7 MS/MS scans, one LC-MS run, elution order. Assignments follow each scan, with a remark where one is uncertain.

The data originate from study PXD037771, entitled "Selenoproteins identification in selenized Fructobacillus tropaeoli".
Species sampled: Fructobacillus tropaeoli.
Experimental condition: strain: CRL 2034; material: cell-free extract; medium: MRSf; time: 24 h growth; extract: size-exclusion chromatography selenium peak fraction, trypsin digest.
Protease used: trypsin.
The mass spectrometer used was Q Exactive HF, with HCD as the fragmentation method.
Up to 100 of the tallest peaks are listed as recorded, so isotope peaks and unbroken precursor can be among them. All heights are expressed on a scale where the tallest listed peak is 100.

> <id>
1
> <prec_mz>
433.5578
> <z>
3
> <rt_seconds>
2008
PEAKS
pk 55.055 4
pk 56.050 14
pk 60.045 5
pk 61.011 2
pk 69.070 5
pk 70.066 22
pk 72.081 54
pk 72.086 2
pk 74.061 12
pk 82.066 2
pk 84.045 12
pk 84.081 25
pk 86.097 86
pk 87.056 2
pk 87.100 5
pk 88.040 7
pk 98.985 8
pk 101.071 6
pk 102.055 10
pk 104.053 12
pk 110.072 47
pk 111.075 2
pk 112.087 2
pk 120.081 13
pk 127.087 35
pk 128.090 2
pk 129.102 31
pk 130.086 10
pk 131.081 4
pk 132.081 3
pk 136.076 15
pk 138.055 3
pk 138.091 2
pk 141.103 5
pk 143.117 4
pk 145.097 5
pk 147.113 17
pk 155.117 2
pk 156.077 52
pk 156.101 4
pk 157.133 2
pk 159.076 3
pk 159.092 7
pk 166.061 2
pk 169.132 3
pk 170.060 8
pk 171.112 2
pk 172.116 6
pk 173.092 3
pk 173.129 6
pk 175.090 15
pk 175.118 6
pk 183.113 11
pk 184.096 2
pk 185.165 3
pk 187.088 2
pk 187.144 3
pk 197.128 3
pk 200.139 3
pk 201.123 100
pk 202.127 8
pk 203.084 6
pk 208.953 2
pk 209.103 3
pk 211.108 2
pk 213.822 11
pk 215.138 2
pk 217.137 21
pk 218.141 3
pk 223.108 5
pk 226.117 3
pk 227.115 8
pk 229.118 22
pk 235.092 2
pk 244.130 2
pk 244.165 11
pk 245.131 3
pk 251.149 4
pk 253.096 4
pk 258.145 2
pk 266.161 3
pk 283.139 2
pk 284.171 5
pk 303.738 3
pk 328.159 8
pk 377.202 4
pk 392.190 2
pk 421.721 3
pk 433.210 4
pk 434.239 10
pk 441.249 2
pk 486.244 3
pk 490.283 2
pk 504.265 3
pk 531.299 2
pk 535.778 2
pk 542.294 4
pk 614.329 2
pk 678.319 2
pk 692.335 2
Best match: DLVEGDKTITAH
Probability correct: 90%
Modified residues: none
Molecular formula: C55H91N15O21
Mass error: +0.1 ppm
Observed mass: 1297.652 Da
Peptide ends: one end was not made by the enzyme
Annotated peaks:
- imm. V, 72.081
- imm. T, 74.061
- imm. E-H2O, 84.045
- imm. K-NH3, 84.081
- imm. L/I, 86.097
- imm. L/I isotope, 87.100
- a1, 88.040
- imm. E, 102.055
- imm. H, 110.072
- imm. H isotope, 111.075
- int. TA-CO, 145.097
- y1, 156.077
- int. TA, 173.092
- int. TI-CO, 187.144
- int. TI-H2O, 197.128
- a2, 201.123
- a2 isotope, 202.127
- y2-H2O, 209.103
- b2-H2O, 211.108
- int. TI, 215.138
- y2, 227.115
- b2, 229.118
- int. DK, 244.130
- y3, 328.159
- y8^2+, 421.721
- y4, 441.249
- y9^2+, 486.244
- y10^2+, 535.778
- y5, 542.294

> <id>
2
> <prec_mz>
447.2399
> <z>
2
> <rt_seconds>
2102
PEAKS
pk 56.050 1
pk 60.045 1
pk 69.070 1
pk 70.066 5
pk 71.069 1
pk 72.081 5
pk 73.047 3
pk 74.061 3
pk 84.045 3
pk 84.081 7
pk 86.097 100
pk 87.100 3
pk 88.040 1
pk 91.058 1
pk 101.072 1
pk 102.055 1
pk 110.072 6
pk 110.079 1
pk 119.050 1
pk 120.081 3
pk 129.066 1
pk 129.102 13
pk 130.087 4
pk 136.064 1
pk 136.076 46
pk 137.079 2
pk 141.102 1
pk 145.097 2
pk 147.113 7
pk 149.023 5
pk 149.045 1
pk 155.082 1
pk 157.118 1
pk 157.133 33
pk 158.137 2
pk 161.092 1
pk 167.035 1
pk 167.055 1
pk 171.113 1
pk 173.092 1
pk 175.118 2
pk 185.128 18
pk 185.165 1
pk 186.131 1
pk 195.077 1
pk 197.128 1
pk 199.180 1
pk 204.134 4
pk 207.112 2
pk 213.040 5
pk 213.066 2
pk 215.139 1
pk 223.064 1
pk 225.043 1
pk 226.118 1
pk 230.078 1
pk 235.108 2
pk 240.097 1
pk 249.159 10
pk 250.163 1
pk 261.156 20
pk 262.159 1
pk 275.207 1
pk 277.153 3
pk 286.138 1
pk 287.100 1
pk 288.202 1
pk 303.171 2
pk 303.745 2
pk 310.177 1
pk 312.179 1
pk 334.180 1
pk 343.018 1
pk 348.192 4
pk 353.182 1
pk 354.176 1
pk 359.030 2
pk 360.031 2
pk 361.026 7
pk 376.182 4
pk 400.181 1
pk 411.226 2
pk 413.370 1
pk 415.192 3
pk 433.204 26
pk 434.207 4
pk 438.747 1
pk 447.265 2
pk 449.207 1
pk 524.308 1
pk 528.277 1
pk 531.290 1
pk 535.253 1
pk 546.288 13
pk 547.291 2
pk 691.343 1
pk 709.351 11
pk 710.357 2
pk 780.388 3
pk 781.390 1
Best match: LAYLGN(deam)GGK
Probability correct: 99%
Modified residues: deamidation on N6
Molecular formula: C40H64N10O13
Mass error: -0.2 ppm
Species: Fructobacillus tropaeoli
Observed mass: 892.465 Da
Annotated peaks:
- imm. K-NH3, 84.081
- imm. L/I, 86.097
- imm. L/I isotope, 87.100
- y1-H2O, 129.102
- y1-NH3, 130.087
- imm. Y, 136.076
- imm. Y isotope, 137.079
- y1, 147.113
- a2, 157.133
- a2 isotope, 158.137
- int. LG, 171.113
- b2, 185.128
- b2 isotope, 186.131
- y2, 204.134
- int. AY-CO, 207.112
- int. GN(deam)G, 230.078
- int. AY, 235.108
- int. YL-CO, 249.159
- int. YL-CO isotope, 250.163
- y3, 261.156
- y3 isotope, 262.159
- int. YL, 277.153
- int. LGN(deam), 286.138
- int. GN(deam)GG, 287.100
- b3, 348.192
- y4, 376.182
- y5, 433.204
- y5 isotope, 434.207
- y6, 546.288
- y6 isotope, 547.291
- y7, 709.351
- y7 isotope, 710.357
- y8, 780.388
- y8 isotope, 781.390

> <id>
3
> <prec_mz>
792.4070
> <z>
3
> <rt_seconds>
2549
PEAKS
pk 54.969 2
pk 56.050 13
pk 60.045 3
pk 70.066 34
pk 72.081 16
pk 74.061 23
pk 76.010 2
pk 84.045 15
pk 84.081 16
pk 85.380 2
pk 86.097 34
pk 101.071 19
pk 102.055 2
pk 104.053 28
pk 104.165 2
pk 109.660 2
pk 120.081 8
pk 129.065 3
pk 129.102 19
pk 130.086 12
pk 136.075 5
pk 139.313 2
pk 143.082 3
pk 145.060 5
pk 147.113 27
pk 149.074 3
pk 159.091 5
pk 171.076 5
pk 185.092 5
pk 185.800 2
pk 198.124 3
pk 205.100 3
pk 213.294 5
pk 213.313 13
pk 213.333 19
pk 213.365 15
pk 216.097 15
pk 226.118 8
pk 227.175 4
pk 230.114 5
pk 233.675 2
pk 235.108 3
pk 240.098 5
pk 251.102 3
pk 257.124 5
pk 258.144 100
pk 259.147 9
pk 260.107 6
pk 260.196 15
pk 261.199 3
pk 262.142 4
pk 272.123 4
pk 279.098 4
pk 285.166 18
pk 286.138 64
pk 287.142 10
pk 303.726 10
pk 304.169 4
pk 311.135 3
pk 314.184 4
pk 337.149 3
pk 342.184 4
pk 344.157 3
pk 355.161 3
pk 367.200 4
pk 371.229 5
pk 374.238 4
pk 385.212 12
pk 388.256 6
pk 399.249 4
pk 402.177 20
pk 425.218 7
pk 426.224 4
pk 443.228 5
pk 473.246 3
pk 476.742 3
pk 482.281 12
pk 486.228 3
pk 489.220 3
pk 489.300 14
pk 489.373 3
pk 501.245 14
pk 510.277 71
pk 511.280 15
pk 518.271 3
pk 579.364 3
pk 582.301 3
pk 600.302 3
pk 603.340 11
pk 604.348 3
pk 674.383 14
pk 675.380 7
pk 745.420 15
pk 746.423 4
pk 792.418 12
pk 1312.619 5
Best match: RQPQPPFTTSTMQQAANTQLK with an M+2 precursor
Probability correct: 98%
Modified residues: none
Molecular formula: C101H165N31O33S
Species: Fructobacillus tropaeoli
Observed mass: 2374.199 Da (M+2 peak)
Annotated peaks:
- imm. S, 60.045
- imm. P, 70.066
- y1^2+, 74.061
- imm. Q-NH3, 84.045
- imm. K-NH3, 84.081
- imm. L/I, 86.097
- imm. Q, 101.071
- imm. M, 104.053
- imm. F, 120.081
- y1-H2O, 129.102
- y1-NH3, 130.086
- y1, 147.113
- int. AAN, 257.124
- y2, 260.196
- y2 isotope, 261.199
- b2, 285.166
- b5^2+, 304.169
- int. NTQ, 344.157
- y3-NH3, 371.229
- y3, 388.256
- int. PPFT, 443.228
- a4, 482.281
- y4, 489.300
- b4, 510.277
- b4 isotope, 511.280
- b9-H2O^2+, 518.271
- y5, 603.340
- y5 isotope, 604.348
- y6, 674.383
- y6 isotope, 675.380
- y7, 745.420
- y7 isotope, 746.423

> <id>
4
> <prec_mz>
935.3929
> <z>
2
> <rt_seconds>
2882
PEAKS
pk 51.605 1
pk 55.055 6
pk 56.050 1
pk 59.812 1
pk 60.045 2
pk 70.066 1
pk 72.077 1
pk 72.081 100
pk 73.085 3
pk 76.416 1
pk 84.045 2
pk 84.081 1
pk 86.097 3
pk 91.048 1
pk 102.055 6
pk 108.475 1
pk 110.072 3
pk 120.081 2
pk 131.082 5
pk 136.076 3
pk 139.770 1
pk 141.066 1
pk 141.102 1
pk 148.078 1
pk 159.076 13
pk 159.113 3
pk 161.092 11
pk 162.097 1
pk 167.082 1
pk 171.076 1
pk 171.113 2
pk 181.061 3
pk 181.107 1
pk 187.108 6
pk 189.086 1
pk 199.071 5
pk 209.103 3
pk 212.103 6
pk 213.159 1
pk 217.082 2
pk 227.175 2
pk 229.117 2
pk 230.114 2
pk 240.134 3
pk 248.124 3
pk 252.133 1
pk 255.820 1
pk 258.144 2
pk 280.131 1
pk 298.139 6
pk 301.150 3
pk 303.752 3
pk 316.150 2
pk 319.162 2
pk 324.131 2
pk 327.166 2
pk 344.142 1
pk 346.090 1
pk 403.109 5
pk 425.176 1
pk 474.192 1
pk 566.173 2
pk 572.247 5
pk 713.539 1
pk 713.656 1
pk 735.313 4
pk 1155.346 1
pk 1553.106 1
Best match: HADTFYGDDDVESVASAA
Probability correct: 90%
Modified residues: none
Molecular formula: C79H112N20O33
Mass error: +0.6 ppm
Species: Fructobacillus tropaeoli
Observed mass: 1868.771 Da
Peptide ends: one end was not made by the enzyme
Annotated peaks:
- imm. S, 60.045
- imm. V, 72.081
- imm. V isotope, 73.085
- imm. E-H2O, 84.045
- imm. E, 102.055
- imm. H, 110.072
- imm. F, 120.081
- int. AS-CO, 131.082
- imm. Y, 136.076
- int. AS-H2O, 141.066
- int. AS, 159.076
- int. SV-CO, 159.113
- y2, 161.092
- y2 isotope, 162.097
- int. VA, 171.113
- a2, 181.107
- int. SV, 187.108
- int. DT-CO, 189.086
- int. DT-H2O, 199.071
- b2, 209.103
- int. DT, 217.082
- int. VE, 229.117
- y3-H2O, 230.114
- int. SVA-H2O, 240.134
- y3, 248.124
- int. SVA, 258.144
- int. VES-H2O, 298.139
- y4-H2O, 301.150
- int. VES, 316.150
- y4, 319.162
- b3, 324.131
- int. DVE, 344.142
- int. DDD, 346.090
- int. GDDD, 403.109
- b4, 425.176
- b5, 572.247
- b6, 735.313

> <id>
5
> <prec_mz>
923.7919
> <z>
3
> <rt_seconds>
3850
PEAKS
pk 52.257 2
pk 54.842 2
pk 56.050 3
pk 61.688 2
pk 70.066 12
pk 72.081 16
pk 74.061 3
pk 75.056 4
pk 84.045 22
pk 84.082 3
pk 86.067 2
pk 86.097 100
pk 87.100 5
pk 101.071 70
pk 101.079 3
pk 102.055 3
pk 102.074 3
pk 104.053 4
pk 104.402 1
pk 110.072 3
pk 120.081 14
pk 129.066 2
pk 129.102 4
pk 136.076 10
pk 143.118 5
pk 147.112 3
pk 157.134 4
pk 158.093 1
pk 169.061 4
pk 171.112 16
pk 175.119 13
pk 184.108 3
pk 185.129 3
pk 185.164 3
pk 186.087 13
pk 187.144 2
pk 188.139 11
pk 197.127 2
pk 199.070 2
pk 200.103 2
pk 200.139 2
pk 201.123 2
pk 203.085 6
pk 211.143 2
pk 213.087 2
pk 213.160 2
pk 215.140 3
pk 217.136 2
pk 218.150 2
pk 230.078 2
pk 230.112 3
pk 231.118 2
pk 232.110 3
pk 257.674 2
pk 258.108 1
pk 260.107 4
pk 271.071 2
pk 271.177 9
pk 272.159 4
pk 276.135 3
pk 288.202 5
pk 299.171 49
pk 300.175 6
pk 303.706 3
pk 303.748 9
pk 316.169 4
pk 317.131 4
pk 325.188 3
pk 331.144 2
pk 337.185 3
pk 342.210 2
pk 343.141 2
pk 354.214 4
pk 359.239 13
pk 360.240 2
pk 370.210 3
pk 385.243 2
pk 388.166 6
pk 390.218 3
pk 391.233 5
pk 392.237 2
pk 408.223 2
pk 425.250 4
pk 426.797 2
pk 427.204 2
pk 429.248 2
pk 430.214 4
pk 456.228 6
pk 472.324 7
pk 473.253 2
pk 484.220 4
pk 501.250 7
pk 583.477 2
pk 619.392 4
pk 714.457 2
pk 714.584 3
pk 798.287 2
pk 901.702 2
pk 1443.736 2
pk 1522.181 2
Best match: LGQMAIDELREETQEDYQFIAIR with an M+1 precursor
Probability correct: 55%
Also possible: LGQMAIN(deam)ELREETQEDYQFIAIR with an M+1 precursor (20%); LGQMAINELREETQEDYQ(deam)FIAIR with an M+1 precursor (5%); LGQMAINELREETQ(deam)EDYQFIAIR with an M+1 precursor (5%)
Observed mass: 2768.354 Da (M+1 peak)
Annotated peaks (best match):
- imm. T, 74.061
- imm. E-H2O, 84.045
- imm. L/I, 86.097
- imm. L/I isotope, 87.100
- imm. Q, 101.071
- imm. E, 102.055
- imm. Q isotope, 102.074
- imm. M, 104.053
- imm. F, 120.081
- imm. Y, 136.076
- a2, 143.118
- int. AI-CO, 157.134
- y1-NH3, 158.093
- b2, 171.112
- y1, 175.119
- int. AI, 185.129
- int. GQ, 186.087
- int. MA, 203.085
- int. TQ, 230.112
- int. QM-CO, 232.110
- int. QE, 258.108
- int. QM, 260.107
- a3, 271.177
- int. QF, 276.135
- y2, 288.202
- b3, 299.171
- b3 isotope, 300.175
- int. MAI, 316.169
- int. QMA, 331.144
- y3-NH3, 342.210
- y3, 359.239
- y3 isotope, 360.240
- int. GQMA, 388.166
- b4, 430.214
- y4, 472.324
- a5, 473.253
- b5-NH3, 484.220
- b5, 501.250
- y5, 619.392

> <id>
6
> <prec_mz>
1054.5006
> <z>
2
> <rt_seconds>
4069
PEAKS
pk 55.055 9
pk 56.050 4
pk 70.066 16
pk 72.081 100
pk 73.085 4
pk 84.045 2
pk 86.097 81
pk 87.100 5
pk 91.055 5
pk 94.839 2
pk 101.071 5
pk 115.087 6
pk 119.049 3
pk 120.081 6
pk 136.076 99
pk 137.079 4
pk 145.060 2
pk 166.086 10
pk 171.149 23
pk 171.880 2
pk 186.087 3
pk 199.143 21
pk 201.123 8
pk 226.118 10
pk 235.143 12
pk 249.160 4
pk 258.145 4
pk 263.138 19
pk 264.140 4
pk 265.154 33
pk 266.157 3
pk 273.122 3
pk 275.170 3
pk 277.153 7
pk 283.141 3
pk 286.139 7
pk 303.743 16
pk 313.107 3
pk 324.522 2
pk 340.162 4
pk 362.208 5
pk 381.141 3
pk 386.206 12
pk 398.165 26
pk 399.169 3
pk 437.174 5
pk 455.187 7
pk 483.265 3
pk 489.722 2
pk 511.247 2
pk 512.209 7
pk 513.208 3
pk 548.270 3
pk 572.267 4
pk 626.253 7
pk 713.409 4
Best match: LSGQGEDGVNGGPQGDLYVVF
Probability correct: 65%
Observed mass: 2106.987 Da
Annotated peaks:
- imm. P, 70.066
- imm. V, 72.081
- imm. V isotope, 73.085
- imm. E-H2O, 84.045
- imm. L/I, 86.097
- imm. L/I isotope, 87.100
- imm. Q, 101.071
- imm. F, 120.081
- imm. Y, 136.076
- imm. Y isotope, 137.079
- int. SG, 145.060
- y1, 166.086
- int. VV-CO, 171.149
- int. GQ, 186.087
- int. VV, 199.143
- b2, 201.123
- int. PQ, 226.118
- int. YV-CO, 235.143
- int. LY-CO, 249.160
- b3, 258.145
- int. YV, 263.138
- int. YV isotope, 264.140
- y2, 265.154
- y2 isotope, 266.157
- int. LY, 277.153
- int. GPQ, 283.141
- int. GDL, 286.139
- int. GGPQ, 340.162
- int. YVV, 362.208
- b4, 386.206
- int. PQGD, 398.165
- int. PQGD isotope, 399.169
- int. PQGDL, 511.247
- b6, 572.267

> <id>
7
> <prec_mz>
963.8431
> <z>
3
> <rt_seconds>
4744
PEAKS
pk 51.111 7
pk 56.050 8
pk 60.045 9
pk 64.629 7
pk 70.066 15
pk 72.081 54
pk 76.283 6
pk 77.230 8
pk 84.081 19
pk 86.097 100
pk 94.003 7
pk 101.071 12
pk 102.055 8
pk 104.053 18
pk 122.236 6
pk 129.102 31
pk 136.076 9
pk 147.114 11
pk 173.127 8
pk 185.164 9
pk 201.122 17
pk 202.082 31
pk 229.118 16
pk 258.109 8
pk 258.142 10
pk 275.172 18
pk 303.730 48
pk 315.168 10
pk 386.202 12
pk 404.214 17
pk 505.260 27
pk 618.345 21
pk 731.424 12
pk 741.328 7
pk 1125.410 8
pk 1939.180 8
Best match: SNLENGQLKEEMSLVEIATAILTEQK with an M+1 precursor
Probability correct: 80%
Also possible: SNLEN(deam)GQLKEEMSLVEIATAILTEQK (10%)
Deamidation and a 13C precursor both add about 1 Da.
Species: Fructobacillus tropaeoli
Observed mass: 2888.507 Da (M+1 peak)
Annotated peaks (best match):
- a1, 60.045
- imm. V, 72.081
- imm. K-NH3, 84.081
- imm. L/I, 86.097
- imm. Q, 101.071
- imm. E, 102.055
- imm. M, 104.053
- y1-H2O, 129.102
- y1, 147.114
- int. SL-CO, 173.127
- int. SL, 201.122
- b2, 202.082
- int. VE, 229.118
- int. EQ, 258.109
- y2-NH3, 258.142
- y2, 275.172
- b3, 315.168
- y3-H2O, 386.202
- y3, 404.214
- y4, 505.260
- y5, 618.345
- y6, 731.424